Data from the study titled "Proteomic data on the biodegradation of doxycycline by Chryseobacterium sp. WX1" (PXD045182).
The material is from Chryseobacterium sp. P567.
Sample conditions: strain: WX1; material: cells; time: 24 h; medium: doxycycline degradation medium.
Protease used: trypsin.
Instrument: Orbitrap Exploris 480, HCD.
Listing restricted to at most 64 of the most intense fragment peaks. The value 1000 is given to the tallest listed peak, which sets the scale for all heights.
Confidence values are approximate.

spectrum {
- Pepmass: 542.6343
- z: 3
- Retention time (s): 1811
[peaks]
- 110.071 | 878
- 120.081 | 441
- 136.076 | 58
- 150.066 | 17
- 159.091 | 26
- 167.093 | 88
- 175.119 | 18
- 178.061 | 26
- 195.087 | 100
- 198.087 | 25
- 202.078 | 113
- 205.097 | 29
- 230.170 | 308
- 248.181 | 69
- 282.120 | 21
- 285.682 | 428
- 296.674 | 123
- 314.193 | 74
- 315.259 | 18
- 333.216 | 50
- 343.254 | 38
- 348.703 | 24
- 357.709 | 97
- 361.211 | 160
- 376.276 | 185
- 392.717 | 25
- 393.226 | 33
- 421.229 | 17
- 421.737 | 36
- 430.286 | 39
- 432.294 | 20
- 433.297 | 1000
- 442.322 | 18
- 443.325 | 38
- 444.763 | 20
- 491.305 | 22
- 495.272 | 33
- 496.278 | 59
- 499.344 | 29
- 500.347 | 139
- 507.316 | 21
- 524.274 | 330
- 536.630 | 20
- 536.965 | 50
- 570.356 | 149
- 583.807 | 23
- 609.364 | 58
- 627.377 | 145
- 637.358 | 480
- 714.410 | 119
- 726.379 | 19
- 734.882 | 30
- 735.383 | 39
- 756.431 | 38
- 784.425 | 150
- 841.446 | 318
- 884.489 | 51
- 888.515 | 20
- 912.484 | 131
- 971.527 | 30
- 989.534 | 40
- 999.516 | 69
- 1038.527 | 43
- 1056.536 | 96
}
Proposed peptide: (tmt)-MYLFGASGHGK(tmt)
Confidence: very strong, 99%
Modified residues: a TMT 6/10/11-plex tag on the N-terminus and a TMT 6/10/11-plex tag on K11
Calculated mass: 1624.8801 Da
Bond coverage: 10 of 10
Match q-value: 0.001
Neutral mass: 1624.881 Da
Residues whose order the peaks leave open: none
Fragment matches:
  110.07 Imm-H
  120.08 Imm-F
  136.08 Imm-Y
  167.09 int. GH-CO
  195.09 int. GH
  205.10 int. FG
  230.17 intact tag
  282.12 int. SGH
  285.68 y3++
  314.19 y4++
  333.22 a1
  348.70 y5-H2O++
  357.71 y5++
  361.21 b1
  376.28 y1
  393.23 y6++
  421.74 y7++
  433.30 y2
  495.27 y8++
  496.28 a2
  524.27 b2
  536.63 prec-H2O+++
  570.36 y3
  609.36 a3
  627.38 y4
  637.36 b3
  714.41 y5
  756.43 a4
  784.43 b4
  841.45 b5
  884.49 a6
  912.48 b6
  971.53 y8-H2O
  989.53 y8
  999.52 b7
  1038.53 b8-H2O
  1056.54 b8